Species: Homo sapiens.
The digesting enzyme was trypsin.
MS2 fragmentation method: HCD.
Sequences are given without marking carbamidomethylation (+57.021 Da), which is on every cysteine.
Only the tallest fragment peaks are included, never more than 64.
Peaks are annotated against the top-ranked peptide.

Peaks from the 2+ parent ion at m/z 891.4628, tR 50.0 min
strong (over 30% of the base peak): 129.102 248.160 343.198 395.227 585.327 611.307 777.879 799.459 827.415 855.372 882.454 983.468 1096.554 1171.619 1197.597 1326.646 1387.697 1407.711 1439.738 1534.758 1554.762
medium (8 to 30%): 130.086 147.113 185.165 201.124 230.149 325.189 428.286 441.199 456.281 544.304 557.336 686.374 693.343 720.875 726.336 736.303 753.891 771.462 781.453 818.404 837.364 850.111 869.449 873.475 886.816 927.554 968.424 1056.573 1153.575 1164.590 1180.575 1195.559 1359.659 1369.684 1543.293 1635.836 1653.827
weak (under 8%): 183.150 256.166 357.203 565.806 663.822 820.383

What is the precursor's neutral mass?
Neutral mass = 2 × (m/z − 1.00728) = 1780.911 Da.

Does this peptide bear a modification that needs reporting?
No, none.

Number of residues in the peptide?
A total of 15 residues.

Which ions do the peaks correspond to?
- y1 +K, 147.113
- y2 +T, 248.160
- y3 +F, 395.227
- y5 +SE, 611.307
- y6 +D, 726.336
- y7 +E, 855.372
- y8 +K, 983.468
- y9 +L, 1096.554
- y10 +T, 1197.597
- y11 +E, 1326.646
- y11^2+, 663.822
- y12 +L, 1439.738
- y13 +D, 1554.762
- y13^2+, 777.879
- y14 +V, 1653.827
- y14^2+, 827.415
- b3 +KVD, 343.198
- b4 +L, 456.281
- b5 +E, 585.327
- b6 +T, 686.374
- b7 +L, 799.459
- b8 +K, 927.554
- b10 +ED, 1171.619
- b12 +SE, 1387.697
- b13 +F, 1534.758
- b14 +T, 1635.836
- b14^2+, 818.404
- y1-H2O, 129.102
- y1-NH3, 130.086
- y2-H2O, 230.149
- y7-H2O, 837.364
- y10-NH3, 1180.575
- b3-H2O, 325.189
- b7-H2O, 781.453
- b12-H2O, 1369.684
- a4, 428.286
- a7, 771.462
- parent-H2O^2+, 882.454

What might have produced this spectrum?
KVDLETLKEDSEFTK - 0.99

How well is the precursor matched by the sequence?
The calculated m/z equals 891.4620; accordingly, the error equals +0.9 ppm.